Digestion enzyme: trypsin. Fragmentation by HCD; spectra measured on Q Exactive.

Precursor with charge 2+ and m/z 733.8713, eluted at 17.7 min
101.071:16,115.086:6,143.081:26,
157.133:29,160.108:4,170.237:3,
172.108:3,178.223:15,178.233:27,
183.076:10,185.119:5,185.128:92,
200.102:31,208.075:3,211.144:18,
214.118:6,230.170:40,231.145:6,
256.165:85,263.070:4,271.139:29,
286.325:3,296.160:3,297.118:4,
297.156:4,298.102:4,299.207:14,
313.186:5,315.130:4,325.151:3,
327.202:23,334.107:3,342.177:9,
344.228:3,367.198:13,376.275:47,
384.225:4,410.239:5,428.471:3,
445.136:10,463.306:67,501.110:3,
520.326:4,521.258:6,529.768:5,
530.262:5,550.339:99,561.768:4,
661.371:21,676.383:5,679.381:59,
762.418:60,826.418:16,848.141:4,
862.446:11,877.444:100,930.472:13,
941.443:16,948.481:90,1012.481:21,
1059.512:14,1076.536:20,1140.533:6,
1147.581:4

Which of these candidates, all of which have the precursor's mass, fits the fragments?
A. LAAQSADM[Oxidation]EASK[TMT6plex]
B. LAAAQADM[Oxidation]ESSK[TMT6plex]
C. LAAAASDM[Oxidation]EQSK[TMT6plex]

B
b and y ions matched: 5 for A, 11 for B and 6 for C.

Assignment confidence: secure, 99%
Fragment annotation:
| m/z | ion |
|---|---|
| 376.275 | y_1 |
| 463.306 | y_2 |
| 550.339 | y_3 |
| 679.381 | y_4 |
| 826.418 | y_5 |
| 941.443 | y_6 |
| 1012.481 | y_7 |
| 1140.533 | y_8 |
| 185.128 | b_2 |
| 256.165 | b_3 |
| 327.202 | b_4 |
| 661.371 | y_4-H2O |
| 762.418 | y_5-CH4SO |
| 877.444 | y_6-CH4SO |
| 948.481 | y_7-CH4SO |
| 1076.536 | y_8-CH4SO |
| 561.768 | y_8-H2O++ |
| 1147.581 | y_9-CH4SO |
| 157.133 | a_2 |
| 299.207 | a_4 |
| 115.086 | internal AA-CO |
| 143.081 | internal AA |
| 172.108 | internal AQ-CO |
| 200.102 | internal AQ |
| 214.118 | internal AAA |
| 263.070 | internal DM[Oxidation] |
| 271.139 | internal AAQ |
| 315.130 | internal QAD |
| 334.107 | internal ADM[Oxidation] |
| 342.177 | internal AAAQ |
| 101.071 | immonium Q |
| 230.170 | intact tag |